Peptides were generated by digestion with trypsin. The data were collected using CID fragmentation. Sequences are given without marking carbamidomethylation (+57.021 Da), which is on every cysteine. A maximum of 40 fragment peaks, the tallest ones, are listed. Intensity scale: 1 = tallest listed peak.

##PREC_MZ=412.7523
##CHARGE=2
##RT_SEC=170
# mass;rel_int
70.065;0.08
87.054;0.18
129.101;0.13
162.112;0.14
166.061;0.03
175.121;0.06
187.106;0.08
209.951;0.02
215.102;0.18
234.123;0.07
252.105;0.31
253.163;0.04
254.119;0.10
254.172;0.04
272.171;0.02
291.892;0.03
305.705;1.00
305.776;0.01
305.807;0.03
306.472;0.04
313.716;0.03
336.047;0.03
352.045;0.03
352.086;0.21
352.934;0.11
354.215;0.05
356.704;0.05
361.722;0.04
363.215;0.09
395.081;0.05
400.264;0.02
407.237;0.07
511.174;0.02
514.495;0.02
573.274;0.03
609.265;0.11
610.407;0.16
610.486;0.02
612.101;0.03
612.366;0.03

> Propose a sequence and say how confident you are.
#1 VDPIKPR | fairly high

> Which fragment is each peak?
Imm-P 70.07
y1 175.12
a2 187.11
b2 215.10
y2 272.17
y5(2+) 305.71
y6-H2O(2+) 354.22
y6(2+) 363.22
y3 400.26
y5 610.41

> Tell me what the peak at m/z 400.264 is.
The m/z 400.264 peak is y3, meaning the last 3 residues (KPR), charge 1+.

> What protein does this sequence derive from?
Stabilizer of axonemal microtubules 1 (SAXO1, A0A5F5PLW0), residues 120 to 126.

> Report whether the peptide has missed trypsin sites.
None present.

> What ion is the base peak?
Ion: y5(2+). m/z: 305.705. Corresponds to the last 5 residues (PIKPR), charge 2+.